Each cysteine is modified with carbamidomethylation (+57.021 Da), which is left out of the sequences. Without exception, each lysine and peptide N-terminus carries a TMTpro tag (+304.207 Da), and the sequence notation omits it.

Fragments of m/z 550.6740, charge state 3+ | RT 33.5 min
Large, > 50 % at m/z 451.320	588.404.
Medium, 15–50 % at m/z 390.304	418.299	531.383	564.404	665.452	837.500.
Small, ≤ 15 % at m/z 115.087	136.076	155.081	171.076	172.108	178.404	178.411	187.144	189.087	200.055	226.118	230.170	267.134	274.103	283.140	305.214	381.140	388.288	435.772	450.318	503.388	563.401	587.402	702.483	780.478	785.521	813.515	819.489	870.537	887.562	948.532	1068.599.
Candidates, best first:
* ILGPQGN[Deamidated]TIK [confident, 99%]
Mods: deamidation on N7; Chemical formula: C62[13C]14H130N14[15N]4O21; Calculated monoisotopic mass: 1649.0009 Da; Intensity explained: 85%; Backbone bonds with an ion: 8 of 9; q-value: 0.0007; Protein: KH domain-containing, RNA-binding, signal transduction-associated protein 1 (KHDRBS1, Q07666); Stretches of unproven order: P4-Q5
What each peak is: 451.320 is y1 | 564.404 is y2 | 665.452 is y3 | 780.478 is y4 | 837.500 is y5 | 418.299 is b1 | 531.383 is b2 | 588.404 is b3 | 813.515 is b5 | 870.537 is b6 | 819.489 is y5-18 | 948.532 is y6-17 | 1068.599 is b8-18 | 390.304 is a1 | 503.388 is a2 | 785.521 is a5 | 155.081 is internal GP | 226.118 is internal PQ | 274.103 is internal GN[Deamidated]T | 283.140 is internal GPQ | 305.214 is tag ion

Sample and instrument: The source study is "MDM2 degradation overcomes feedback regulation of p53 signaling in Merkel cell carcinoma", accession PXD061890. The biological material was derived from Homo sapiens. Digestion: trypsin. Fragment spectra were generated by HCD and measured on Orbitrap Fusion Lumos.